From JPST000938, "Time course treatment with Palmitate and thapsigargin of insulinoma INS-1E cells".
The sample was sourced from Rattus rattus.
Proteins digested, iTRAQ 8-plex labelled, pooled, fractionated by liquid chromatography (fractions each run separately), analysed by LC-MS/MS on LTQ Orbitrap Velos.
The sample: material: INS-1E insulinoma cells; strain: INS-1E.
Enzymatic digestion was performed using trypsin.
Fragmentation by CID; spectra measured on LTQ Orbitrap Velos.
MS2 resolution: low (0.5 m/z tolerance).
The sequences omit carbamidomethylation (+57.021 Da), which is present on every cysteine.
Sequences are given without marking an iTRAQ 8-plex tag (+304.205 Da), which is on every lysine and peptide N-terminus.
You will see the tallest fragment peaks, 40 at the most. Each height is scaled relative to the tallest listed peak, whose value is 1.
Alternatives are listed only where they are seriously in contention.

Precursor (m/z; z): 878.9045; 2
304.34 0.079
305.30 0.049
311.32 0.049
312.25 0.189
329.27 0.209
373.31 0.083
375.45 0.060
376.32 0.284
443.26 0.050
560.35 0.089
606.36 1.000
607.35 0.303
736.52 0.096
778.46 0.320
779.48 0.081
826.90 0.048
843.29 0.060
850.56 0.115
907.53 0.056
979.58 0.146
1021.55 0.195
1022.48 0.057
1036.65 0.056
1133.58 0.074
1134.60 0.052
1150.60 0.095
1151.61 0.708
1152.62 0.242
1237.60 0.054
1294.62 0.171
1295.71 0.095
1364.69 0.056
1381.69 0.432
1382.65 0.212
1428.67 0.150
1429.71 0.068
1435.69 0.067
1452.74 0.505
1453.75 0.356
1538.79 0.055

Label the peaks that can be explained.
329.27,y3
443.26,y4
606.36,y5
778.46,y7
907.53,y8
1021.55,y9
1150.60,y10
1237.60,y11
1294.62,y12
1381.69,y13
376.32,b1
736.52,b5
850.56,b6
979.58,b7
1036.65,b8
1151.61,b9
1428.67,b11
311.32,y3-18
312.25,y3-17
1364.69,y13-17
779.48,y7 iso1
1022.48,y9 iso1
1152.62,b9 iso1
1295.71,y12 iso1
1382.65,y13 iso1
1429.71,b11 iso1

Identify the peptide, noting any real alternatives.
ASGSENEGDYNPGR (99%)